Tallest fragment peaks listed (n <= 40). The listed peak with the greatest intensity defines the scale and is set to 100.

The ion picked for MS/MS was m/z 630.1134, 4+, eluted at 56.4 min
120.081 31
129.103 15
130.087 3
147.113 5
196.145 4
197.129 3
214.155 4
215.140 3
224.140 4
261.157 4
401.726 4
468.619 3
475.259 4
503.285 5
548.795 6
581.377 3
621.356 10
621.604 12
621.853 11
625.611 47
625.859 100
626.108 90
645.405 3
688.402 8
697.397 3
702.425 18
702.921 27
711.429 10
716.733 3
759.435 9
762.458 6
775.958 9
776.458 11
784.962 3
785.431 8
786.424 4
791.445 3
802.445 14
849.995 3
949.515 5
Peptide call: TRIPKVQKLLQ[Deamidated]DFFNGKELNK - 45%; alternatively TRIPKVQ[Deamidated]KLLQDFFNGKELNK - 45%
Protein match: Heat shock 70 kDa protein 6 (HSPA6, P17066)
Protein positions: 343-363
Species: Homo sapiens
Fragment annotation (best match): parent-17(4+) 625.859, parent-17(4+) isotope 626.108, parent-18(4+) 625.611, imm(F) 120.081, b12-17(2+) 702.921, b12-18(2+) 702.425, y1-18 129.103, y7 802.445, b13-17(2+) 776.458, b12(2+) 711.429, b13-18(2+) 775.958, y6 688.402, y9(2+) 548.795, y8 949.515, y1 147.113, y4 503.285, y8(2+) 475.259, y7(2+) 401.726, y2 261.157, b11-17(2+) 645.405, y1-17 130.087, b13(2+) 784.962, int. PKVQK 581.377

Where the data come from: Taxon: Homo sapiens. Peptide fragmentation: HCD.